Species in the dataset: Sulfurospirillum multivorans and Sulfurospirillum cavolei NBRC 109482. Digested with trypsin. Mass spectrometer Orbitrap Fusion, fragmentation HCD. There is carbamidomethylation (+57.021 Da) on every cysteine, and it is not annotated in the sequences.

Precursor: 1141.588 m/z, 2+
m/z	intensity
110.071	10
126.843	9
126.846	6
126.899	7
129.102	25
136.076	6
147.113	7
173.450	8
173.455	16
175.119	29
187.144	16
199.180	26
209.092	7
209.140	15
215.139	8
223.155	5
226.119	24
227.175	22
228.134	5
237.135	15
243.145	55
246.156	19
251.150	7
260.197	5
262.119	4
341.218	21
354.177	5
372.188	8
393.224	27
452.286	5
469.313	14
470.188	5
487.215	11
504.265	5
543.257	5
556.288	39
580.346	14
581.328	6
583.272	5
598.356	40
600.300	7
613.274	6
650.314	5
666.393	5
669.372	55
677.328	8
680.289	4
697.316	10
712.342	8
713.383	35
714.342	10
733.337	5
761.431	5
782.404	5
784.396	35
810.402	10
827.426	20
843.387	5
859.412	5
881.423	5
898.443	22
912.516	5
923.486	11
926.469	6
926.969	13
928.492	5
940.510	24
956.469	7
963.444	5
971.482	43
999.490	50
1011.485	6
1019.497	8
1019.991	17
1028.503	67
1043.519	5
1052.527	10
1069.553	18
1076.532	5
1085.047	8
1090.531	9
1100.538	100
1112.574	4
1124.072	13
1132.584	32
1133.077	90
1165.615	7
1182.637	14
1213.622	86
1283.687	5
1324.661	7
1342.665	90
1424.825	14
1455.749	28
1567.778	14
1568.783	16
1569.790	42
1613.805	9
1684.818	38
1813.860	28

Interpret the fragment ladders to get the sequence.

The precursor ion (m/z 1141.588, charge 2+) has a neutral mass of 2281.161 Da.

The y series is read from the C-terminus and starts from water plus a proton (19.018):
y1 175.119: +156.101 = R
y2 246.156: +71.037 = A
y3 393.224: +147.068 = F
y4 556.288: +163.064 = Y
y5 669.372: +113.084 = L/I
y6 784.396: +115.024 = D
y7 898.443: +114.047 = N
y8 999.490: +101.047 = T
y9 1100.538: +101.048 = T
y10 1213.622: +113.084 = L/I
y11 1342.665: +129.043 = E
y12 1455.749: +113.084 = L/I
y13 1569.790: +114.041 = N
y14 1684.818: +115.028 = D
y15 1813.860: +129.042 = E
Remainder from the last y ion to MH+: 468.31 = an open gap

The b series is read from the N-terminus and starts from a proton (1.007):
b2 227.175: +226.168 = maybe L/I + L/I
b3 341.218: +114.043 = N
b4 469.313: +128.095 = K
b5 598.356: +129.043 = E
b6 713.383: +115.027 = D
b7 827.426: +114.043 = N
b8 940.510: +113.084 = L/I
b9 1069.553: +129.043 = E
b10 1182.637: +113.084 = L/I
b11 1283.687: +101.050 = T
b? 1613.805: +330.118 = an open gap

Putting the steps together: [gap 226.168]NKEDNLELTTNDLYFAR. This is not a full sequence. Leu and Ile weigh the same, so both are written L.

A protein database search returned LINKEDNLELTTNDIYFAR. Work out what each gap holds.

Gap 226.168 -> LI (226.168)
Peptide mass: 2281.159 Da (calculated).

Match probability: 0.99
Ions assigned: 136.076 -> imm. Y; 175.119 -> y1; 187.144 -> internal LT-28; 199.180 -> a2; 215.139 -> internal LT; 227.175 -> b2; 228.134 -> internal IN; 243.145 -> internal NK; 246.156 -> y2; 341.218 -> b3; 354.177 -> internal NKE-18; 372.188 -> internal NKE; 393.224 -> y3; 452.286 -> b4-17; 469.313 -> b4; 487.215 -> internal NKED; 556.288 -> y4; 580.346 -> b5-18; 581.328 -> b5-17; 598.356 -> b5; 669.372 -> y5; 713.383 -> b6; 784.396 -> y6; 810.402 -> b7-17; 827.426 -> b7; 881.423 -> y7-17; 898.443 -> y7; 912.516 -> a8; 923.486 -> b8-17; 940.510 -> b8; 971.482 -> y16(2+); 999.490 -> y8; 1019.497 -> y17-18(2+); 1019.991 -> y17-17(2+); 1028.503 -> y17(2+); 1052.527 -> b9-17; 1069.553 -> b9; 1076.532 -> y18-17(2+); 1085.047 -> y18(2+); 1100.538 -> y9; 1132.584 -> prec-18(2+); 1133.077 -> prec-17(2+); 1165.615 -> b10-17; 1182.637 -> b10; 1213.622 -> y10; 1283.687 -> b11; 1324.661 -> y11-18; 1342.665 -> y11; 1455.749 -> y12; 1569.790 -> y13; 1613.805 -> b14; 1684.818 -> y14; 1813.860 -> y15